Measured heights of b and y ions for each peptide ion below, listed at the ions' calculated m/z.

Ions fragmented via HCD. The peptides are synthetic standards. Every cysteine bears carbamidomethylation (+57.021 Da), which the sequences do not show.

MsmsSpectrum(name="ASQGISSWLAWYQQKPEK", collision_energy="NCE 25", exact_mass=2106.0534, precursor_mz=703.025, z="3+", mz=np.array([147.113,159.076,344.156,373.208,553.785,589.304,645.846,738.885,757.420,782.401,825.917,882.459,910.970,920.484,974.999,1018.515,1106.563,1177.600,1290.684]), intensity=np.array([2,7,3,6,2,2,7,7,2,13,59,19,100,6,24,7,7,9,2]), assignment=["y1","b2","b4","y3","y8(2+)","y9(2+)","y10(2+)","y11(2+)","y6","y12(2+)","y13(2+)","y14(2+)","y15(2+)","y7","y16(2+)","y17(2+)","y8","y9","y10"])

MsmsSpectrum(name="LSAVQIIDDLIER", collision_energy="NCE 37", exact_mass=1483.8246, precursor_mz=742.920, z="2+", mz=np.array([175.119,201.123,272.160,304.162,371.229,499.287,530.330,645.357,760.384,873.468,986.552,1114.610,1213.679,1284.716]), intensity=np.array([69,19,30,15,5,5,79,75,50,100,79,57,18,5]), assignment=["y1","b2","b3","y2","b4","b5","y4","y5","y6","y7","y8","y9","y10","y11"])

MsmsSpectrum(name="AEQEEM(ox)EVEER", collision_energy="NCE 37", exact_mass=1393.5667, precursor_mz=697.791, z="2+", mz=np.array([175.119,201.087,304.162,329.146,404.679,433.204,458.188,532.273,587.231,661.315,808.351,937.393,1066.436,1194.494]), intensity=np.array([66,67,100,25,2,90,7,69,3,65,28,33,29,8]), assignment=["y1","b2","y2","b3","y6(2+)","y3","b4","y4","b5","y5","y6","y7","y8","y9"])

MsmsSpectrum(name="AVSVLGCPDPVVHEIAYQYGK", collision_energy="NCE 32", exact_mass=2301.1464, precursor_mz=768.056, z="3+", mz=np.array([147.113,171.113,204.134,258.145,357.213,367.198,470.297,495.256,554.775,604.309,658.320,702.370,729.357,759.883,808.409,842.441,888.425,916.935,971.483,973.477,1066.528,1108.542,1207.611,1306.679,1403.732,1615.812]), intensity=np.array([27,63,31,51,22,39,4,15,10,10,22,100,22,9,85,21,24,54,21,30,8,47,24,5,29,15]), assignment=["y1","b2","y2","b3","b4","y3","b5","y4","y9(2+)","y10(2+)","y5","y12(2+)","y6","y13(2+)","y14(2+)","y7","y15(2+)","y16(2+)","y8","y17(2+)","y19(2+)","y9","y10","y11","y12","y14"])

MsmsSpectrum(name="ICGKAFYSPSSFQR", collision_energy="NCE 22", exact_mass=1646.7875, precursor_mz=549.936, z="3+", mz=np.array([274.122,303.178,361.185,404.701,420.707,464.223,512.750,537.278,556.266,624.310,677.344,687.844,721.363,767.859,808.395,840.407,927.439]), intensity=np.array([14,2,100,22,10,27,4,14,4,22,4,45,75,57,14,14,29]), assignment=["b2","y2","y6(2+)","y7(2+)","b7(2+)","b8(2+)","b9(2+)","y4","b10(2+)","y5","b6","y12(2+)","y6","y13(2+)","y7","b7","b8"])

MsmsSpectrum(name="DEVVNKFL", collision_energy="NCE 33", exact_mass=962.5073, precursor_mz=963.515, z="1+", mz=np.array([245.077,279.170,344.145,407.265,443.214,521.308,557.257,620.377,685.352,719.445,832.420]), intensity=np.array([89,4,100,22,21,13,5,4,2,2,24]), assignment=["b2","y2","b3","y3","b4","y4","b5","y5","b6","y6","b7"])

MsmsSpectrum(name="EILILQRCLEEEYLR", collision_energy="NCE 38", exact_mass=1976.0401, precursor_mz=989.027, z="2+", mz=np.array([175.119,243.134,288.203,356.218,451.266,469.302,580.309,582.386,709.352,754.880,811.422,838.394,866.546,867.964,924.506,951.478,1026.576,1268.703,1397.746,1526.788,1689.852,1802.936]), intensity=np.array([100,96,13,86,36,16,29,6,27,7,10,9,8,13,17,15,5,15,17,32,9,8]), assignment=["y1","b2","y2","b3","y3","b4","y4","b5","y5","y11(2+)","y12(2+)","y6","b7","y13(2+)","y14(2+)","y7","b8","b10","b11","b12","b13","b14"])

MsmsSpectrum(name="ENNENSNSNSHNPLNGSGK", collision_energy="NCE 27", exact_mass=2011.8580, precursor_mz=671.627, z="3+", mz=np.array([204.134,244.093,348.188,358.136,462.231,505.754,562.776,606.292,663.313,706.829,763.851,786.410,828.372,885.393]), intensity=np.array([6,30,11,6,20,9,8,24,30,81,100,13,46,56]), assignment=["y2","b2","y4","b3","y5","y10(2+)","y11(2+)","y12(2+)","y13(2+)","y14(2+)","y15(2+)","y8","y16(2+)","y17(2+)"])